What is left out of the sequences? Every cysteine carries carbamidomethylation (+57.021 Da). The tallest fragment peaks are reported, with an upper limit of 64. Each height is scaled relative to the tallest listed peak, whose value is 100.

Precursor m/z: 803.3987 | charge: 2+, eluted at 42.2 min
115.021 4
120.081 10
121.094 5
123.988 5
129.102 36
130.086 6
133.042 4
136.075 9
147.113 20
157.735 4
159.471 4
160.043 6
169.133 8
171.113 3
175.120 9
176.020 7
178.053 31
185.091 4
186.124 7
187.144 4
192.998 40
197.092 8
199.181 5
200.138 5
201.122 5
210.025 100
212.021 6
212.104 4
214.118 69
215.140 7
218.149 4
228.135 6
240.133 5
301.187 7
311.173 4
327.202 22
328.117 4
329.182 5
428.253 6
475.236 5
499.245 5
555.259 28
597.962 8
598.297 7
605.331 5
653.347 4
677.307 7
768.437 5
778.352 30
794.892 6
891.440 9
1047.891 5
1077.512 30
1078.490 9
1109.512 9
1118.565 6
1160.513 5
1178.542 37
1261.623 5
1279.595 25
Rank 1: VNLTTGEITTQDDAK
Estimated confidence: 99%
Chemical formula: C66H112N18O28
Calculated monoisotopic mass: 1604.7893 Da
Precursor mass error: -4.0 ppm
Cleavages seen: 9 of 14
Precursor neutral mass: 1604.783 Da
Order taken from the database: V1-N2, G6-E7, T10-D13
Explained peaks:
m/z 147.113: y1+
m/z 218.149: y2+
m/z 677.307: y6+
m/z 778.352: y7+
m/z 891.440: y8+
m/z 1077.512: y10+
m/z 1178.542: y11+
m/z 1279.595: y12+
m/z 214.118: b2+
m/z 327.202: b3+
m/z 428.253: b4+
m/z 129.102: y1-H2O+
m/z 130.086: y1-NH3+
m/z 200.138: y2-H2O+
m/z 201.122: y2-NH3+
m/z 197.092: b2-NH3+
m/z 186.124: a2+
m/z 794.892: p-NH3++
m/z 311.173: int. NLT-H2O
m/z 329.182: int. NLT

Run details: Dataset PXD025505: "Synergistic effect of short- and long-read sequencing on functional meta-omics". Sample details: organism: human gut metagenome; material: feces; clinical group: healthy; extract: protein fraction from sequential DNA/RNA/protein extraction, in-gel tryptic digest. Proteolysis was carried out with trypsin. Instrument | Q Exactive HF.